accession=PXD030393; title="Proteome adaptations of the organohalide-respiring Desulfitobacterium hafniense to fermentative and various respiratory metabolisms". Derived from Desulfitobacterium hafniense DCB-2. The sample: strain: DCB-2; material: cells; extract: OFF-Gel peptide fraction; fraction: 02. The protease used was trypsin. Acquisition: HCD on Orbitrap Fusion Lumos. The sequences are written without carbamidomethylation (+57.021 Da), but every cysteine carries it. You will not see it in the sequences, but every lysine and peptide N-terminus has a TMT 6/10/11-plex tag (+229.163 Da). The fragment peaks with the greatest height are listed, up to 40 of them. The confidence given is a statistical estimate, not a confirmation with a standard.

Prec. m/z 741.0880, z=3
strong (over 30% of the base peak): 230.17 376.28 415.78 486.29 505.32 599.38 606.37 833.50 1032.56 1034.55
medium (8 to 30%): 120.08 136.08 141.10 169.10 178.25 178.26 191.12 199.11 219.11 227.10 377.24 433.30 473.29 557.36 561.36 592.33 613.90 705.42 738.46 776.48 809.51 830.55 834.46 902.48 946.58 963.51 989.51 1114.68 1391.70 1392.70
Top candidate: FNTIEEAIEDIRQGK
Reliability: confident
Could also be: -
Mods: only the fixed ones | Precursor error: +12.0 ppm | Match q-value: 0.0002 | Observed mass: 2220.242 Da
Peak assignments:
imm F	120.08
tag ion	230.17
y1	376.28
b1	377.24
y5 2+	415.78
y2	433.30
y6 2+	473.29
y3	561.36
b3	592.33
b4	705.42
y5	830.55
b5	834.46
b6	963.51
b7	1034.55
b10	1391.70
b10 isotope	1392.70